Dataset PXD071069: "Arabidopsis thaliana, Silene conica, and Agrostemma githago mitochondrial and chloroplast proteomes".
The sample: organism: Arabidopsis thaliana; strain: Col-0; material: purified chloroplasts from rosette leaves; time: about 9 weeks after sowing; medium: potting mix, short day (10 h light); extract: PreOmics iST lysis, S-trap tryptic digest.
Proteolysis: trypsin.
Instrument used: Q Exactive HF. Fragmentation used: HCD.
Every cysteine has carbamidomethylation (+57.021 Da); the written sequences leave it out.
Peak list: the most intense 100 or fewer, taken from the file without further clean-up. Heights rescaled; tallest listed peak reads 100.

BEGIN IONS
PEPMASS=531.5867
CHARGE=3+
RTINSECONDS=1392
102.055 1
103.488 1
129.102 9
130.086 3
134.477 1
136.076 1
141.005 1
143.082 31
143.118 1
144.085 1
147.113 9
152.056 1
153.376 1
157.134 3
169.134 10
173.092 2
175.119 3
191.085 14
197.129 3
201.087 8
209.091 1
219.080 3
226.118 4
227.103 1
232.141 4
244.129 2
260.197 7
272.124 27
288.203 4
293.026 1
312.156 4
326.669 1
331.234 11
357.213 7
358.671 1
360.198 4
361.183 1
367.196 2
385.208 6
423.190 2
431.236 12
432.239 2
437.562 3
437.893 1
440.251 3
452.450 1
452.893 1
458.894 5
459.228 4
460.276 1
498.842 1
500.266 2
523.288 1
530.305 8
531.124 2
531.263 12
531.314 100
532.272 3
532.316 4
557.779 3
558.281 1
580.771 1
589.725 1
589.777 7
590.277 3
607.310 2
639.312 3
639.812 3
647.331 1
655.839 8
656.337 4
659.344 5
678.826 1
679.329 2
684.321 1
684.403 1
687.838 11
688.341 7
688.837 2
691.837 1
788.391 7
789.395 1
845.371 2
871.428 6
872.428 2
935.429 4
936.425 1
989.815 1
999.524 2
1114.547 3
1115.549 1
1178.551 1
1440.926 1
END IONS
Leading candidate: SMPVDKM[Oxidation]EEVAQGR
ID confidence: firm, 99%
Not ruled out: none found
PTMs: oxidation on M7
Precursor error: +3.0 ppm
Share of listed intensity explained: 33%
Cleavages seen: 10 of 13
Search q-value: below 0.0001
Protein: Serine protease SPPA, chloroplastic (SPPA, Q9C9C0)
Neutral mass: 1591.738 Da
What each peak is: imm. E 102.055, y1 175.119, a2 191.085, b2 219.080, y2 232.141, internal PVD 312.156, y3 360.198, y4 431.236, y4 iso1 432.239, internal PVDK 440.251, y12^3+ 458.894, y12^3+ iso1 459.228, y10-64^2+ 557.779, y10-64^2+ iso1 558.281, y10-18^2+ 580.771, y10^2+ 589.777, y10^2+ iso1 590.277, y11-64^2+ 607.310, y11^2+ 639.312, y11^2+ iso1 639.812, y12-64^2+ 655.839, y12-64^2+ iso1 656.337, y6 659.344, y12-18^2+ 678.826, y12-17^2+ 679.329, y12^2+ 687.838, y12^2+ iso1 688.341, y12^2+ iso2 688.837, y7 788.391, y7 iso1 789.395, y8-64 871.428, y8-64 iso1 872.428, y8 935.429, y8 iso1 936.425, y9-64 999.524, y10-64 1114.547, y10-64 iso1 1115.549, y10 1178.551